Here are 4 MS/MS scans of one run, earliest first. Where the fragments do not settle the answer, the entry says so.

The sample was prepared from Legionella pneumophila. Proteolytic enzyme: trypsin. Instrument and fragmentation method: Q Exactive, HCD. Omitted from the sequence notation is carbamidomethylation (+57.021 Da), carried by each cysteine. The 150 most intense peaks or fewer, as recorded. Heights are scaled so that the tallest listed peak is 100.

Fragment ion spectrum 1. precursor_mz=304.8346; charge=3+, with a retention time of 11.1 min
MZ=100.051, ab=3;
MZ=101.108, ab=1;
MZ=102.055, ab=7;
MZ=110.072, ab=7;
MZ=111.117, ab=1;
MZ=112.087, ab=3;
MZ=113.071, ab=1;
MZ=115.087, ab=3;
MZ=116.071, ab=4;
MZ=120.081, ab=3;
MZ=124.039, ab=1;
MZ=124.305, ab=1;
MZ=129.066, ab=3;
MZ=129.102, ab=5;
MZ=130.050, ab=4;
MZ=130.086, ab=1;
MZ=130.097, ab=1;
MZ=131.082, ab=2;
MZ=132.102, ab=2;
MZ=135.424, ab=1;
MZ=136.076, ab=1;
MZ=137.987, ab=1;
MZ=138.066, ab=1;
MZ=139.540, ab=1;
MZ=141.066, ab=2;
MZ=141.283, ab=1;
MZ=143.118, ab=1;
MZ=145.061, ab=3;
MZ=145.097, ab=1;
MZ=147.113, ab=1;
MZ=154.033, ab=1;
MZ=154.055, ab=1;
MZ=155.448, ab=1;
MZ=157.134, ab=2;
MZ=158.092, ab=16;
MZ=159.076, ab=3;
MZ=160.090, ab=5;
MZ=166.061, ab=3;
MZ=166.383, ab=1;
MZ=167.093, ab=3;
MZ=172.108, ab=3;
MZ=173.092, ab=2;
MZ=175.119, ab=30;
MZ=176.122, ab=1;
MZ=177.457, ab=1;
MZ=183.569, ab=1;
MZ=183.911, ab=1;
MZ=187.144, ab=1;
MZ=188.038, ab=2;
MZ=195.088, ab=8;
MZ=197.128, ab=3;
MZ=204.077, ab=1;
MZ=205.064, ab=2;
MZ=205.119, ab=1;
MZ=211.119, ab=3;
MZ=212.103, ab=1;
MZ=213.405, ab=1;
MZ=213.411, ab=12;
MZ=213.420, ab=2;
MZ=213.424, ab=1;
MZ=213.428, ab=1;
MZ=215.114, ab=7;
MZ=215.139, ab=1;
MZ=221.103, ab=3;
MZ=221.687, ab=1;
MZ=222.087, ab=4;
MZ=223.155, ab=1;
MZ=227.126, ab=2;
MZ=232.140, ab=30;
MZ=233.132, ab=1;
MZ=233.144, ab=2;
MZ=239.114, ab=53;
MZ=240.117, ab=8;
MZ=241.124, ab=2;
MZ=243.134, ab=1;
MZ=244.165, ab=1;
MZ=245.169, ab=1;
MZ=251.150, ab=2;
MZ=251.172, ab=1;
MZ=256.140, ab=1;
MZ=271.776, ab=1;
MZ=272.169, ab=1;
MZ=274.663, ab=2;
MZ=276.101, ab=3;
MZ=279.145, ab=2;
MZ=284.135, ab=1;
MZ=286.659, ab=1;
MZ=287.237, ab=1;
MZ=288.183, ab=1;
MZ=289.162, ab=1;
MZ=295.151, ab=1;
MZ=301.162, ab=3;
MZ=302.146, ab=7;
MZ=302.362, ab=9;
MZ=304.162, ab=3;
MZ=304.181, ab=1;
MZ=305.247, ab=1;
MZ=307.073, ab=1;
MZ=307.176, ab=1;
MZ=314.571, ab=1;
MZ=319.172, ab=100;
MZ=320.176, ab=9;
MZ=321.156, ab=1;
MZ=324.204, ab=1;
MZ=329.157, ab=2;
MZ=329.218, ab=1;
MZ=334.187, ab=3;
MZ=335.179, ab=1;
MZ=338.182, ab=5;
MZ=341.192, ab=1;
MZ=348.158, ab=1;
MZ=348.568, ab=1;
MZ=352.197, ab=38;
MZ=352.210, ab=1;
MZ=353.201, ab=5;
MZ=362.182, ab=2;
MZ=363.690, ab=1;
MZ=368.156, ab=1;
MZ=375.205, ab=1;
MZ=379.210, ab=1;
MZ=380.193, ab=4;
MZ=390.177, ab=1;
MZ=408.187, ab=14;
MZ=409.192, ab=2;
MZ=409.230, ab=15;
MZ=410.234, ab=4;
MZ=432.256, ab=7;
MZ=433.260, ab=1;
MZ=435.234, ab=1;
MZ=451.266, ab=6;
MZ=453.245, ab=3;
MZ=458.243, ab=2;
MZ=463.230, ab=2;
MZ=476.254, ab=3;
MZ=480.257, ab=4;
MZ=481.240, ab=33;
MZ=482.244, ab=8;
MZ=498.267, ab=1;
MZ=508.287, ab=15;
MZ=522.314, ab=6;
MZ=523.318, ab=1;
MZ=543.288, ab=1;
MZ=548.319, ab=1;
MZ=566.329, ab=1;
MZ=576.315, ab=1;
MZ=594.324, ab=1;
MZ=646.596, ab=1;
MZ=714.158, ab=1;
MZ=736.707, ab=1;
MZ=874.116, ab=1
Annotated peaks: nothing assigned
Leading candidate: none found

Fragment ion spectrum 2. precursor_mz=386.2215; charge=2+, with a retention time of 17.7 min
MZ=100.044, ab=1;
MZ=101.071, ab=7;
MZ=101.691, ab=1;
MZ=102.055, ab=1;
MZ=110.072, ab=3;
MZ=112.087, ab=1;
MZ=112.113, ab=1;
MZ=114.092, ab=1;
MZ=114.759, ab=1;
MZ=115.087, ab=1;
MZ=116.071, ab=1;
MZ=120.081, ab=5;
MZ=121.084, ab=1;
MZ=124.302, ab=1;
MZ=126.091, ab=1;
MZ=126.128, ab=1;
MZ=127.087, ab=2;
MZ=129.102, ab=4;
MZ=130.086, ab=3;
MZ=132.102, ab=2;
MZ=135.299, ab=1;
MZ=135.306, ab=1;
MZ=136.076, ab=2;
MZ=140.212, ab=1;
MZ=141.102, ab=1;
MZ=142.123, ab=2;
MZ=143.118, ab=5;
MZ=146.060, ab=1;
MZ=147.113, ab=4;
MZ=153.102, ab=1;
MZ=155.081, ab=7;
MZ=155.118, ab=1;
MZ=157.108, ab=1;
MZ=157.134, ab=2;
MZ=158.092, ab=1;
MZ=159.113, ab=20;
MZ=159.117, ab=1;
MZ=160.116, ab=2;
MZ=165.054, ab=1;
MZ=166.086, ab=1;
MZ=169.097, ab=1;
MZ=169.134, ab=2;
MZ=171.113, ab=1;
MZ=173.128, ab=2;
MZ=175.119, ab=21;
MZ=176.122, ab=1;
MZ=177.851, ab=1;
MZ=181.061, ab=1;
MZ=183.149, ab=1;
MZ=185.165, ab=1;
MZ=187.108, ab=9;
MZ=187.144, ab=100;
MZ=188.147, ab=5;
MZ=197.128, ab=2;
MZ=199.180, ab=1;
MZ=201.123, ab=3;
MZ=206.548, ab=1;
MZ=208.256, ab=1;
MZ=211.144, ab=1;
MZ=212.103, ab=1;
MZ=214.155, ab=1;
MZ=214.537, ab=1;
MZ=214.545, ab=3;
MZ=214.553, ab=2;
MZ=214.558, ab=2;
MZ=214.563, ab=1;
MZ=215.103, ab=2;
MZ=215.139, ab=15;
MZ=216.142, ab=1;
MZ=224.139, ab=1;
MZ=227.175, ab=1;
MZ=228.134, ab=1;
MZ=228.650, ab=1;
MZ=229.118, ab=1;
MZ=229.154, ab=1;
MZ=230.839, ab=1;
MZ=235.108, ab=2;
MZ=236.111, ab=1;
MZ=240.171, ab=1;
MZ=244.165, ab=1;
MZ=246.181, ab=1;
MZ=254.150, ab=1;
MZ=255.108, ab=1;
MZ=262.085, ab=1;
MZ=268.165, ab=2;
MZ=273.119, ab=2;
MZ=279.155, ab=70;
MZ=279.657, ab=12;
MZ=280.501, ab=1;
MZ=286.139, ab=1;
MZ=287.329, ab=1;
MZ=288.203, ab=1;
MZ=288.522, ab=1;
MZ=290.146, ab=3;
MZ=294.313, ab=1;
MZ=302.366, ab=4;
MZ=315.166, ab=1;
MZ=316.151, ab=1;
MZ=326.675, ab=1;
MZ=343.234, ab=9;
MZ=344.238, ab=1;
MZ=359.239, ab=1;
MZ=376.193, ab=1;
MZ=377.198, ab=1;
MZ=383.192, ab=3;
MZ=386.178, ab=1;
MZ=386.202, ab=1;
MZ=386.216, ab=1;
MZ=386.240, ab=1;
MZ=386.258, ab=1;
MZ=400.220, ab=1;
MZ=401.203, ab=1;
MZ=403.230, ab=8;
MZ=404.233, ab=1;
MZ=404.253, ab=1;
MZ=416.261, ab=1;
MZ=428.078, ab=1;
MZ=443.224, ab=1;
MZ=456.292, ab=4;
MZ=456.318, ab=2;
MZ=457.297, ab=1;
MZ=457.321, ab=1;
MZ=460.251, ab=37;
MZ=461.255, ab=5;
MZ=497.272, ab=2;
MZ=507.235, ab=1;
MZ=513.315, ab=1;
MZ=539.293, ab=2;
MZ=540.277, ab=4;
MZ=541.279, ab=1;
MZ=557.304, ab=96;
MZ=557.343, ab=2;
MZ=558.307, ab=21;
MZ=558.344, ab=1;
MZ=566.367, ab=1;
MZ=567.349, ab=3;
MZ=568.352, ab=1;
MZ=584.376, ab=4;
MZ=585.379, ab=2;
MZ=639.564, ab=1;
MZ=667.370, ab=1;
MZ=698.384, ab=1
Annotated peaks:
ion	m/z
a2	187.144
y5	557.304
y5++	279.155
y4	460.251
y1	175.119
y5 iso1	558.307
b2	215.139
y5++ iso1	279.657
y3	403.230
int(PG)	155.081
int(GI-CO)	143.118
y4 iso1	461.255
a2 iso1	188.147
y5-NH3	540.277
int(PGID)	383.192
y2	290.146
int(ID-CO)	201.123
y5-H2O	539.293
int(PG-CO)	127.087
int(LPG)	268.165
y2-NH3	273.119
b2-H2O	197.128
y1-NH3	158.092
imm(R-NH3)	112.087
b2 iso1	216.142
y5-NH3 iso1	541.279
int(GI)	171.113
int(ID)	229.118
y1 iso1	176.122
int(LP)	211.144
int(GID)	286.139
int(LP-CO)	183.149
y3 iso1	404.233
y1-H2O	157.108
y4-NH3	443.224
Leading candidate: TLPGIDR
Chance of being right: 0.85
Modifications: none
Molecular formula: C33H58N10O11
Precursor error: -0.3 ppm

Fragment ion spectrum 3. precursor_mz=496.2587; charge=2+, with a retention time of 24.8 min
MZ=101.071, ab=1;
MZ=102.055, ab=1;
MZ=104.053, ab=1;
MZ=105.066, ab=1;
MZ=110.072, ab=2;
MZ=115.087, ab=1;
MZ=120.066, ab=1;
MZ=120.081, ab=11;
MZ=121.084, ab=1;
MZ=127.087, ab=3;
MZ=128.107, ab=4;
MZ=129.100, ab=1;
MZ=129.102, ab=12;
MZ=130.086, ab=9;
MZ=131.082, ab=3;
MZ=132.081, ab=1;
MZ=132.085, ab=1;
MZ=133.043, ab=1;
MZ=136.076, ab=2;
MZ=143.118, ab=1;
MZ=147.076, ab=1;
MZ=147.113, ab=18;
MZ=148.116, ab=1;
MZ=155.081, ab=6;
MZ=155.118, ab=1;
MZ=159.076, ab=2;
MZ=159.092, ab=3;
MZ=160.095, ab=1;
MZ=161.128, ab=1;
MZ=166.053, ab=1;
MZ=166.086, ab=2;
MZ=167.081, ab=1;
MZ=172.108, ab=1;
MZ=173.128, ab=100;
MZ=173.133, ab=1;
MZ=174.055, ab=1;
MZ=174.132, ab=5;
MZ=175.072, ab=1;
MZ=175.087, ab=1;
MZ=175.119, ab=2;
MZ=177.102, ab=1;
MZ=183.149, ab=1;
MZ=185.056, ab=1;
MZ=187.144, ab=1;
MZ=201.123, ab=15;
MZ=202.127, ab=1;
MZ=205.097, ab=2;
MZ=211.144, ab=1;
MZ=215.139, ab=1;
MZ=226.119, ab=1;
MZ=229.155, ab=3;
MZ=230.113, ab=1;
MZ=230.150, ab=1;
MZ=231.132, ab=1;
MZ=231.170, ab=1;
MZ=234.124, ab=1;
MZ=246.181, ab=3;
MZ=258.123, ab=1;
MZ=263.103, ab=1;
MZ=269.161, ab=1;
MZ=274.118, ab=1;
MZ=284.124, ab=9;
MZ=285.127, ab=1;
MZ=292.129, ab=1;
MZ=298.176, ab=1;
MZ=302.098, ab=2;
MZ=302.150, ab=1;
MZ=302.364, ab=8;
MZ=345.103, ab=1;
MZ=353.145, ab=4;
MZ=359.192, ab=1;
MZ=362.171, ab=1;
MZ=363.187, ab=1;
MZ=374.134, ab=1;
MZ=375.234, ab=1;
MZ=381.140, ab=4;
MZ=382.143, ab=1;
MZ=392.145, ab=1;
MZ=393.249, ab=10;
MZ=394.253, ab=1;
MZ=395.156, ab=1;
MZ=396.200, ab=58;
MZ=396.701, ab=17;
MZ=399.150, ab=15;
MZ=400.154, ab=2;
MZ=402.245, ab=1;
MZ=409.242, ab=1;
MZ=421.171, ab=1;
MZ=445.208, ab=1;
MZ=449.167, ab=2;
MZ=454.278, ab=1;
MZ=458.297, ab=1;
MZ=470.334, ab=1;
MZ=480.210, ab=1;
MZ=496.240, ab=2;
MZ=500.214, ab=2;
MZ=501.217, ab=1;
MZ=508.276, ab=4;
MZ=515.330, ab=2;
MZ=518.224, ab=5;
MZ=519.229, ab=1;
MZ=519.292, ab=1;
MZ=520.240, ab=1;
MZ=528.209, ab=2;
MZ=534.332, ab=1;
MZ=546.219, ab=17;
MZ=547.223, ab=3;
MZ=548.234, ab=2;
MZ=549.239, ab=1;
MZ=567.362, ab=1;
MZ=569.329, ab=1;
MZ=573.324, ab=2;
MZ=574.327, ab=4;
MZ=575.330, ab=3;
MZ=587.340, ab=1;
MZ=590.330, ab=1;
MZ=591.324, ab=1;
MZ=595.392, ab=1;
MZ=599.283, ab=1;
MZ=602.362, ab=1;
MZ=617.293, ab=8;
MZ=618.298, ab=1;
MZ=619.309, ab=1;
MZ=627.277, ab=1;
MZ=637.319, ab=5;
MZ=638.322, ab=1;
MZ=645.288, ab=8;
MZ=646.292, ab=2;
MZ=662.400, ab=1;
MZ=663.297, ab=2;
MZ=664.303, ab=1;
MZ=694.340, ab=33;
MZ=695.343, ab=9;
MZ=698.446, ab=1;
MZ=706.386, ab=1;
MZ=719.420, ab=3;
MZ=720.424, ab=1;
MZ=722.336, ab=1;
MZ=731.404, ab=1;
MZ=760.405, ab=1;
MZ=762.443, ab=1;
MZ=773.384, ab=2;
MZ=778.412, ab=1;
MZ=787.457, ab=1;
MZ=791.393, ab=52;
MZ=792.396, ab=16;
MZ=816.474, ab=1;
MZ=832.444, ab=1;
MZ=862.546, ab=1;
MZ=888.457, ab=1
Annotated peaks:
ion	m/z
a2	173.128
y7++	396.200
y7	791.393
y6	694.340
y1	147.113
int(PGEDF)	546.219
y7++ iso1	396.701
y7 iso1	792.396
b2	201.123
int(PGED)	399.150
y1-H2O	129.102
imm(F)	120.081
y3	393.249
int(PGE)	284.124
y1-NH3	130.086
y6 iso1	695.343
int(PGEDFV)	645.288
int(PG)	155.081
a2 iso1	174.132
y5	637.319
y4	508.276
int(PGEDF) iso1	547.223
y2	246.181
y2-NH3	229.155
int(PG-CO)	127.087
int(PGEDFV) iso1	646.292
y7-H2O	773.384
int(GEDF)	449.167
int(PGED) iso1	400.154
int(GED)	302.098
int(DF)	263.103
imm(F) iso1	121.084
y5-H2O	619.309
b2 iso1	202.127
y1 iso1	148.116
int(DFV)	362.171
imm(E)	102.055
y5 iso1	638.322
int(IP)	211.144
y3 iso1	394.253
int(EDF)	392.145
b3	298.176
int(PGE) iso1	285.127
int(EDF-H2O)	374.134
int(IP-CO)	183.149
Leading candidate: SIPGEDFVK
Chance of being right: 0.99
Modifications: none
Molecular formula: C45H70N10O15
Precursor error: +0.6 ppm
Apparently also in the isolation window: SSPGFLINR, 2+, precursor 495.77. Ions: b2 175.072, y1 175.119, y3 402.245, y4 515.330, y5 662.400, y6 719.420, y7 816.474

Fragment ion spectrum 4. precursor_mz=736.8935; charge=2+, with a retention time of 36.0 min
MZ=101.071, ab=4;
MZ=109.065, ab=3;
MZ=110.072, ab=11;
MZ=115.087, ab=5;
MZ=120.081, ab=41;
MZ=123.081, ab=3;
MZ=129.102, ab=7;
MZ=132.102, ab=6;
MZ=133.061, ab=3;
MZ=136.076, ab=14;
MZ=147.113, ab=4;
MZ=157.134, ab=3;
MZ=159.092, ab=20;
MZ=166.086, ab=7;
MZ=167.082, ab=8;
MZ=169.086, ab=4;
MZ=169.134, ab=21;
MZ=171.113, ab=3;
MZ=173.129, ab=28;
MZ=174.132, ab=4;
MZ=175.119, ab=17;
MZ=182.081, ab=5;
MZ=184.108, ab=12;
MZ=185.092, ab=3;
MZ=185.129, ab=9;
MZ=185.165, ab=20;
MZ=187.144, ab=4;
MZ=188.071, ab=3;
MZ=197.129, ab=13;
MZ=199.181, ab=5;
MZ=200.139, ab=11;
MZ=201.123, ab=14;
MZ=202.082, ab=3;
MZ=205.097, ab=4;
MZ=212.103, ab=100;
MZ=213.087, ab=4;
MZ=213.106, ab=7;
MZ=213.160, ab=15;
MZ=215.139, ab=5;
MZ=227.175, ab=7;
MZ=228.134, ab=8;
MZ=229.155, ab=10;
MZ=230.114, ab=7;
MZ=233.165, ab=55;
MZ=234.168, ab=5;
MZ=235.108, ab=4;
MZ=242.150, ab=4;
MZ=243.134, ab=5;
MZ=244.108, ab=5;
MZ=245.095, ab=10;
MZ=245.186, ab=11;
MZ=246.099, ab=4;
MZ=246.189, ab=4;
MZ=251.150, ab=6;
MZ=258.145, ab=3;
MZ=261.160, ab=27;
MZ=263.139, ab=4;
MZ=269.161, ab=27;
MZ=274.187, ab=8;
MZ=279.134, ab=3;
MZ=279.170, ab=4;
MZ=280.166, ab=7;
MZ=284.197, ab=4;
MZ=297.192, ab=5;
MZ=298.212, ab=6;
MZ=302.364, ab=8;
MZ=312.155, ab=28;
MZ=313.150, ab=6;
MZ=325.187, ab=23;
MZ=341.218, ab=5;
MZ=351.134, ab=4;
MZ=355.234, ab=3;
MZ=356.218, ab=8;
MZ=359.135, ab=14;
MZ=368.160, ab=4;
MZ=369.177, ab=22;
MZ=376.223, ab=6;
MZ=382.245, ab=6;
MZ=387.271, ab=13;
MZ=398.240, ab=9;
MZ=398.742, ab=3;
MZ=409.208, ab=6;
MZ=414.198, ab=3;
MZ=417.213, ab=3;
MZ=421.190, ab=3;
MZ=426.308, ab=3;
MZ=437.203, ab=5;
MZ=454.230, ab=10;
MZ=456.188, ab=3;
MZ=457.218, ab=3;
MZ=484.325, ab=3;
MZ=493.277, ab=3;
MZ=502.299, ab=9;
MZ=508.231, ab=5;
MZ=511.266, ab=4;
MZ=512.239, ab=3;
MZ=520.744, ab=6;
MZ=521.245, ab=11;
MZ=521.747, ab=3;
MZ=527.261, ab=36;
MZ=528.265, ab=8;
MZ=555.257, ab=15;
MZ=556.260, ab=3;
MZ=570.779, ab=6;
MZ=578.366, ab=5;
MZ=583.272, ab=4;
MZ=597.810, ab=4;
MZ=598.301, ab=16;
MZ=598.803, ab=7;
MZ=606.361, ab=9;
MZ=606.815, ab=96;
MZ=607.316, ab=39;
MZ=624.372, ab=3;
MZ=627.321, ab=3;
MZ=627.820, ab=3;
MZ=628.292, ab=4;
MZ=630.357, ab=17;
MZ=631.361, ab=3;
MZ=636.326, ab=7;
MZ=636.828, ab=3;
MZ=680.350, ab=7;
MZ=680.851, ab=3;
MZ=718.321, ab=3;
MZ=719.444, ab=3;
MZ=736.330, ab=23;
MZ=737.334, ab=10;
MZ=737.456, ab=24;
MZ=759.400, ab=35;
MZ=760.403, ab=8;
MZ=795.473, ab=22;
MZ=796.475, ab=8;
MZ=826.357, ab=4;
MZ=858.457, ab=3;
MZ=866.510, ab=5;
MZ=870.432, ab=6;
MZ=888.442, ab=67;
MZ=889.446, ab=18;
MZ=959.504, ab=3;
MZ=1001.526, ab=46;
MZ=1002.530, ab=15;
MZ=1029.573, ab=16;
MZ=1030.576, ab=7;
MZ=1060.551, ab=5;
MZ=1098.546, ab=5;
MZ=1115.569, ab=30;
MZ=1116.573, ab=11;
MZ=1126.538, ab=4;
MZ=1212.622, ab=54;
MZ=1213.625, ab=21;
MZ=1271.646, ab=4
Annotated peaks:
ion	m/z
y10++	606.815
y7	888.442
a2	233.165
y10	1212.622
y8	1001.526
imm(F)	120.081
y10++ iso1	607.316
y6	759.400
y9	1115.569
b2	261.160
int(PNI)	325.187
y10 iso1	1213.625
y7 iso1	889.446
y5	630.357
y1	175.119
y10-NH3++	598.301
y8 iso1	1002.530
y3	387.271
y9 iso1	1116.573
int(PNIE)	454.230
y4	502.299
y6 iso1	760.403
y2	274.187
y11++	680.350
y10-NH3++ iso1	598.803
y7-H2O	870.432
y9-NH3	1098.546
a2 iso1	234.168
int(PNIEE)	583.272
imm(Q)	101.071
y10-H2O++	597.810
y11++ iso1	680.851
y5 iso1	631.361
Leading candidate: LFPNIEEQDIVR
Chance of being right: 0.99
Modifications: none
Molecular formula: C66H105N17O21
Precursor error: +3.6 ppm